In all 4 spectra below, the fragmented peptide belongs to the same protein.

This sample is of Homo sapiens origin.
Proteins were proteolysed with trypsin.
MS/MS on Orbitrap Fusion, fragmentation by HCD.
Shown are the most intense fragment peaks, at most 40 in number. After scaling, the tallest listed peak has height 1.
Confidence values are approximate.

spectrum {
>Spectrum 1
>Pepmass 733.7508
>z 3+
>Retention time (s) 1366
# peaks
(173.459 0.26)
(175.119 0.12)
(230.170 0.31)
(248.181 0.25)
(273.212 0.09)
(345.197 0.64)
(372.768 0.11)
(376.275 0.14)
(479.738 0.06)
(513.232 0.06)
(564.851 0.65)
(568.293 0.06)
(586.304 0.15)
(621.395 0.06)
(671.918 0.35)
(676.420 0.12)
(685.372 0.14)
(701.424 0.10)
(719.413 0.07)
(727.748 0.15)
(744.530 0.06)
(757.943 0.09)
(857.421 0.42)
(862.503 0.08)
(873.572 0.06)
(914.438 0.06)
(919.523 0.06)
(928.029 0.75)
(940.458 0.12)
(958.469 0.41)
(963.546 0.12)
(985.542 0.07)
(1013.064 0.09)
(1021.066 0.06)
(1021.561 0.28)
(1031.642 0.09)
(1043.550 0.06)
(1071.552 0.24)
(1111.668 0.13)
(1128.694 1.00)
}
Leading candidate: [TMT6plex]-DPGSVGDTIPSAELVK[TMT6plex]R (high, 99%)
Fragment annotation: [(175.119, "y1"), (744.530, "y4"), (372.768, "y4++"), (873.572, "y5"), (1031.642, "y7"), (1128.694, "y8"), (564.851, "y8++"), (621.395, "y9++"), (671.918, "y10++"), (757.943, "y12++"), (928.029, "y16++"), (345.197, "b1"), (586.304, "b4"), (685.372, "b5"), (857.421, "b7"), (958.469, "b8"), (1071.552, "b9"), (1013.064, "b16++"), (1111.668, "y8-NH3"), (919.523, "y16-NH3++"), (568.293, "b4-H2O"), (940.458, "b8-H2O"), (727.748, "precursor-H2O+++"), (513.232, "internal PGSVGD"), (230.170, "tag ion")]

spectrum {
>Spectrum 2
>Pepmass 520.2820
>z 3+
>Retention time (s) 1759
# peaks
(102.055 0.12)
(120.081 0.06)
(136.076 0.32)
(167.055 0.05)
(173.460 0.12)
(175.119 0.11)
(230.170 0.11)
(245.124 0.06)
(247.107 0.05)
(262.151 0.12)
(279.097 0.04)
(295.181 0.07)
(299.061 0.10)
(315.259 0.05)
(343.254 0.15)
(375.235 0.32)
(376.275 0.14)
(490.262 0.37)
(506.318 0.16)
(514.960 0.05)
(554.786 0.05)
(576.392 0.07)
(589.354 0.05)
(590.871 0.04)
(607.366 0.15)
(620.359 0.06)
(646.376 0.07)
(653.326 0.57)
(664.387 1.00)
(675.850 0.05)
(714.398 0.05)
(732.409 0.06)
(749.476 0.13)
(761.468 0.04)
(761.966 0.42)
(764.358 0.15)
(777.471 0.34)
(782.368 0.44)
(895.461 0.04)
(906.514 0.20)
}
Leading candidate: [TMT6plex]-LYTGLEYDLSR (high, 99%)
Fragment annotation: [(175.119, "y1"), (262.151, "y2"), (375.235, "y3"), (490.262, "y4"), (653.326, "y5"), (782.368, "y6"), (343.254, "b1"), (506.318, "b2"), (607.366, "b3"), (664.387, "b4"), (777.471, "b5"), (906.514, "b6"), (245.124, "y2-NH3"), (764.358, "y6-H2O"), (589.354, "b3-H2O"), (646.376, "b4-H2O"), (315.259, "a1"), (749.476, "a5"), (279.097, "internal YD"), (102.055, "imm. E"), (136.076, "imm. Y"), (230.170, "tag ion")]

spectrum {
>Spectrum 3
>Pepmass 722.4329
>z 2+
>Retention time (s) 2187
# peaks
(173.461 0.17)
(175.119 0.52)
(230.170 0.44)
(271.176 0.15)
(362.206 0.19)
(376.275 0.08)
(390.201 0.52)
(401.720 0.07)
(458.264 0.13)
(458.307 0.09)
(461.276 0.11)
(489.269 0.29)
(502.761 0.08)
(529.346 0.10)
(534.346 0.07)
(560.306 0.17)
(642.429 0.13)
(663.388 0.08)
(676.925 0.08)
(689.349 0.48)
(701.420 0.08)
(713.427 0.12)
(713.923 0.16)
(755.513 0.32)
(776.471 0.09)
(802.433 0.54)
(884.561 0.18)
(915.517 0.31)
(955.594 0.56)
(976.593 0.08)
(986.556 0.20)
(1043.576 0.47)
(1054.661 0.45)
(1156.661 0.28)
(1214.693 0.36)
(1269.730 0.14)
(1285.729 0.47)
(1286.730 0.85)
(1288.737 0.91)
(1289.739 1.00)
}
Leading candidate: [TMT6plex]-C[Carbamidomethyl]VAEIIAGLIR (high, 99%)
Fragment annotation: [(175.119, "y1"), (458.307, "y4"), (529.346, "y5"), (642.429, "y6"), (755.513, "y7"), (884.561, "y8"), (955.594, "y9"), (1054.661, "y10"), (390.201, "b1"), (489.269, "b2"), (560.306, "b3"), (689.349, "b4"), (802.433, "b5"), (915.517, "b6"), (986.556, "b7"), (1043.576, "b8"), (1156.661, "b9"), (271.176, "y2-NH3"), (362.206, "a1"), (461.276, "a2"), (713.427, "precursor-H2O++"), (713.923, "precursor-NH3++"), (230.170, "tag ion")]

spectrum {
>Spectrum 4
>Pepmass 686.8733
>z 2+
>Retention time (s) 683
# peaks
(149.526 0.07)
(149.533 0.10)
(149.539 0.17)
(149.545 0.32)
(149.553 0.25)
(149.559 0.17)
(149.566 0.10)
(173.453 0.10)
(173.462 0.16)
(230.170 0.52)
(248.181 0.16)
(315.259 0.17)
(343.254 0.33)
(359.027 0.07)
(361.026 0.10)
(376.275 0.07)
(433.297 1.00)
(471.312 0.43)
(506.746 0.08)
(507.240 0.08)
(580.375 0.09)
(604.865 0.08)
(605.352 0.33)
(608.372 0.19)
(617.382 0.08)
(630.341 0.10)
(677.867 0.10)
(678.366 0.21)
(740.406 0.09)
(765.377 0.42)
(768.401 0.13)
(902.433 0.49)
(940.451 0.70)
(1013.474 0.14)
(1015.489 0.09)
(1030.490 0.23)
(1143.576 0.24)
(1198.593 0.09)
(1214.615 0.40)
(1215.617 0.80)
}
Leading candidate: [TMT6plex]-LQHC[Carbamidomethyl]GDGK[TMT6plex] (high, 99%)
Fragment annotation: [(376.275, "y1"), (433.297, "y2"), (765.377, "y5"), (902.433, "y6"), (1030.490, "y7"), (343.254, "b1"), (471.312, "b2"), (608.372, "b3"), (768.401, "b4"), (940.451, "b6"), (1013.474, "y7-NH3"), (506.746, "y7-H2O++"), (507.240, "y7-NH3++"), (315.259, "a1"), (580.375, "a3"), (740.406, "a4"), (677.867, "precursor-H2O++"), (678.366, "precursor-NH3++"), (230.170, "tag ion")]

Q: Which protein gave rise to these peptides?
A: Proteasome activator complex subunit 4 (PSME4, Q14997).